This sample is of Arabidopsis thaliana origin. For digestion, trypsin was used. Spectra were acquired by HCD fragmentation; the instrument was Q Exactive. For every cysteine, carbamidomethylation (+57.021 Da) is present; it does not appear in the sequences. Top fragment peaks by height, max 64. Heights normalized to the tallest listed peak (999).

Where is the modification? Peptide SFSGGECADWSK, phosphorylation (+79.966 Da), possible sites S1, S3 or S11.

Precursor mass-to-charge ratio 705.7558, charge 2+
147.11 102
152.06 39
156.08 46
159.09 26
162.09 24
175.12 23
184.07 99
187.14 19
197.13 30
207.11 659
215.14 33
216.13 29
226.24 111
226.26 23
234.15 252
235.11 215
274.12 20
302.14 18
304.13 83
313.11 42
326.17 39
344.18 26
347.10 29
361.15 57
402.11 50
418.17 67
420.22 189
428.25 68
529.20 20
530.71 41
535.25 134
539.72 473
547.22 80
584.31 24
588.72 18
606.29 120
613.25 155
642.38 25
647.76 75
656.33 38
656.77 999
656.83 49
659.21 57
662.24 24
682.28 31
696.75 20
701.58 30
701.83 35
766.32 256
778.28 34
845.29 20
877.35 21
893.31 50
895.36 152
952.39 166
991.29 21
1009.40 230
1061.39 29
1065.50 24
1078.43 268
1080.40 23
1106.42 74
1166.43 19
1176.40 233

It sits on S3: SFS[Phospho]GGECADWSK. Fits S3, not S1: b2 at 235.11, y11^2 at 662.24 and y10 at 1176.40. The site that agrees with y2 at 234.15, y6 at 766.32 and y9 at 1009.40 is S3 and not S11.

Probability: 99%
Fragment annotation: precursor-H3PO4^2 656.77, a2 207.11, y10-H3PO4^2 539.72, y10-H3PO4 1078.43, y6 766.32, y2 234.15, y10 1176.40, y9 1009.40, b2 235.11, y3 420.22, y8 952.39, y11-H3PO4^2 613.25, y7 895.36, y4 535.25, y5 606.29, y1 147.11, b3-H3PO4 304.13, b6-H3PO4 547.22, b5-H3PO4 418.17, b4-H3PO4 361.15, b3 402.11, b9-H3PO4 893.31, b8-H3PO4 778.28, internal GEC 347.10, y2-H2O 216.13, Imm-W 159.09, y11^2 662.24, b9 991.29, y7-H2O 877.35, internal WS 274.12, precursor-H2O^2 696.75, b11-H3PO4 1166.43